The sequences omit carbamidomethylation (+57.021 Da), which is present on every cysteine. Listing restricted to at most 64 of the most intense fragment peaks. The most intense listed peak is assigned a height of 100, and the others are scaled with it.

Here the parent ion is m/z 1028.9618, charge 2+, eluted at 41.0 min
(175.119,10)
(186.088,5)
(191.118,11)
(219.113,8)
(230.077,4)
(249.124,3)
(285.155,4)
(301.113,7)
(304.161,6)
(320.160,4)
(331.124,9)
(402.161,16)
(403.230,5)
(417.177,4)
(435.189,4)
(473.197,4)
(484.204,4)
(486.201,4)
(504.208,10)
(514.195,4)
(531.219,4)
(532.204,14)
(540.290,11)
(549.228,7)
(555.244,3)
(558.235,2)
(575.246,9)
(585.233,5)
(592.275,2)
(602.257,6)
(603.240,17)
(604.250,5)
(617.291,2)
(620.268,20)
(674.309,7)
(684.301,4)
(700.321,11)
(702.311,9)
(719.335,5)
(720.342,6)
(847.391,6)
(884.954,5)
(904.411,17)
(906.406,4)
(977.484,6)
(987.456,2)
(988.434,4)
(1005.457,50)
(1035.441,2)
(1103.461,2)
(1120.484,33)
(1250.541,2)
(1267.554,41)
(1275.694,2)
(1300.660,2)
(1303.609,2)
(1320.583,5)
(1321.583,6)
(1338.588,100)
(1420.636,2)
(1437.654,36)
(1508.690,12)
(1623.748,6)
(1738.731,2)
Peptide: AFTDNAVAFDTGFCHVER (0.99)
Molecular formula: C90H129N25O29S
Bond coverage: 16 of 17
Measured neutral mass: 2055.909 Da
Fragment annotation: 175.119: y1, 304.161: y2, 403.230: y3, 540.290: y4, 700.321: y5, 847.391: y6, 904.411: y7, 1005.457: y8, 1120.484: y9, 1267.554: y10, 1338.588: y11, 1437.654: y12, 1508.690: y13, 219.113: b2, 320.160: b3, 435.189: b4, 549.228: b5, 620.268: b6, 719.335: b7, 987.456: y8-H2O, 988.434: y8-NH3, 1103.461: y9-NH3, 1320.583: y11-H2O, 1420.636: y12-NH3, 417.177: b4-H2O, 531.219: b5-H2O, 532.204: b5-NH3, 602.257: b6-H2O, 603.240: b6-NH3, 702.311: b7-NH3, 1035.441: b10-NH3, 191.118: a2, 592.275: a6, 186.088: internal NA, 230.077: internal DN, 249.124: internal FT, 285.155: internal NAV, 301.113: internal DNA, 331.124: internal TDN, 402.161: internal TDNA, 1321.583: y11-H2O isotope

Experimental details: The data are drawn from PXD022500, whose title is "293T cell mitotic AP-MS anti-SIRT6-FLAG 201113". Sample origin: Homo sapiens. Sample conditions: strain: HEK293T; material: cells; treatment: paclitaxel (mitotic arrest); time: mitosis; medium: DMEM with 10% fetal bovine serum; extract: anti-FLAG immunoprecipitation, in-gel digest. Proteins were proteolysed with trypsin. Acquisition: HCD on Q Exactive HF.